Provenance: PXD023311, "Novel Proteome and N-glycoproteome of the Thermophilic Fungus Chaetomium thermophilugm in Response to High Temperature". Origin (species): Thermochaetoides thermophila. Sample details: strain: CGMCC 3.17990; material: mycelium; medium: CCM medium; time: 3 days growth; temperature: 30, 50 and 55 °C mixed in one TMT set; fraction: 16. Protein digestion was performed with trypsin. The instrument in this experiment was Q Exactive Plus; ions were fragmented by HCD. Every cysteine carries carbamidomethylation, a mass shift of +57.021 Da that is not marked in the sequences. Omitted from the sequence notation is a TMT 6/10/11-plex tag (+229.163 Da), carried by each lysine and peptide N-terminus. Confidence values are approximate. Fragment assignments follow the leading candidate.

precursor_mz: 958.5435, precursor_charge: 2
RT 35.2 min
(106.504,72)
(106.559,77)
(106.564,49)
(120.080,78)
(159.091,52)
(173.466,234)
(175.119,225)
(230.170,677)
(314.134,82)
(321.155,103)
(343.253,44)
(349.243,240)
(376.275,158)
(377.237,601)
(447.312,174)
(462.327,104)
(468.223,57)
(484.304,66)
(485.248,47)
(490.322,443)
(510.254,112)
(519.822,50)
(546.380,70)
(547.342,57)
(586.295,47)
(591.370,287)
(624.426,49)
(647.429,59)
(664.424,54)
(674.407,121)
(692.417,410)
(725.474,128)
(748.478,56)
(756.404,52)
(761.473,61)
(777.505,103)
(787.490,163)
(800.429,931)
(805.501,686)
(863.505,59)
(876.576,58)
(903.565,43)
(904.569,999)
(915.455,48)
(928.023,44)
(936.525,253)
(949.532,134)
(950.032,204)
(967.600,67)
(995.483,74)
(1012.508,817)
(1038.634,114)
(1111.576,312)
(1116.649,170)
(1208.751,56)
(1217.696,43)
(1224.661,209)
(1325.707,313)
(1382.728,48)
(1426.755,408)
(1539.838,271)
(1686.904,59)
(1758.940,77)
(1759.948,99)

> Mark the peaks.
y1 at 175.119, y3 at 485.248, y4 at 586.295, y6 at 800.429, y7 at 915.455, y8 at 1012.508, y9 at 1111.576, y10 at 1224.661, y11 at 1325.707, y12 at 1426.755, y13 at 1539.838, b1 at 377.237, b2 at 490.322, b3 at 591.370, b4 at 692.417, b5 at 805.501, b6 at 904.569, b8 at 1116.649, b9 at 1217.696, y2-NH3 at 321.155, y3-NH3 at 468.223, y8-NH3 at 995.483, b4-H2O at 674.407, b5-H2O at 787.490, a1 at 349.243, a2 at 462.327, a4 at 664.424, a5 at 777.505, a6 at 876.576, precursor-H2O++ at 949.532, precursor-NH3++ at 950.032, internal PDT at 314.134, imm F at 120.080, intact tag at 230.170

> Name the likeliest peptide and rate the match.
{"FLTTLVPDTLTFYR": "fairly confident, 90%"}